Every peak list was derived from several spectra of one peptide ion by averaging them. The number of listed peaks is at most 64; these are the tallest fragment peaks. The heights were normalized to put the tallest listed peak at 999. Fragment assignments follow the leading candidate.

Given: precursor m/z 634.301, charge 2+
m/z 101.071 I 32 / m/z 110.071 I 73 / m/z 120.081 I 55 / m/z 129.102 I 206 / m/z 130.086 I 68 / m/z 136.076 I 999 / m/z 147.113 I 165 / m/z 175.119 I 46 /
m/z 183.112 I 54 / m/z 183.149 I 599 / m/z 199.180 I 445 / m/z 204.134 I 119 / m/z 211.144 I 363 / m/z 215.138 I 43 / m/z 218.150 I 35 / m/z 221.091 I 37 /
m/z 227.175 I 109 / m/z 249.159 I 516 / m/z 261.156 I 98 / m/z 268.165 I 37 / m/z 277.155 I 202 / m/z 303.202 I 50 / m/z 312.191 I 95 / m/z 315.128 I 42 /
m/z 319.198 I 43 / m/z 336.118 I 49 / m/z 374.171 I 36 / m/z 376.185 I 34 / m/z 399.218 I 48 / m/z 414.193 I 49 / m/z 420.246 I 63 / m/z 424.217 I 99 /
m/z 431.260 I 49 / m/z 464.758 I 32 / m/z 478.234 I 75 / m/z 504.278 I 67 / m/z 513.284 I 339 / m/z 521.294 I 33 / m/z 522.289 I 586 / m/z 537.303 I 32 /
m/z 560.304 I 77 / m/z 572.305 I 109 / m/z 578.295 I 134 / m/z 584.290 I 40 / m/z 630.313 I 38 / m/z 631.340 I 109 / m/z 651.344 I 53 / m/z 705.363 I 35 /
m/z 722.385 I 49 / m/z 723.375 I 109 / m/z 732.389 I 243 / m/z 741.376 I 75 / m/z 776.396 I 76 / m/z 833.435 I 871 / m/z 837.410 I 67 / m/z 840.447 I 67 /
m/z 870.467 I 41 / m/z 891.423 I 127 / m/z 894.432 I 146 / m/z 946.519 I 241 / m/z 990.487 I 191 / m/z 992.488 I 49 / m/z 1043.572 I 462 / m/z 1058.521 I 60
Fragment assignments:
147.113  y1 +K
261.156  y2 +N
424.217  y3 +Y
537.303  y4 +L
651.344  y5 +N
722.385  y6 +A
837.410  y7 +N(deam)
894.432  y8 +G
374.171  b3 +Q(pyro)VY
129.102  y1-H2O
130.086  y1-NH3
705.363  y6-NH3
183.112  a2
136.076  imm. Y
Peptide candidates:
1) Q(pyro)VYGN(deam)ANLYNK, probability 0.95
Modified residues: cyclisation to pyroglutamate on Q1 and deamidation on N5 | Molecular formula: C57H82N14O19 | Monoisotopic mass: 1266.5881 Da | Intensity explained: 22% | Backbone bonds with an ion: 8 of 10

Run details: Biological source: Escherichia coli. Ion dissociation was performed by HCD.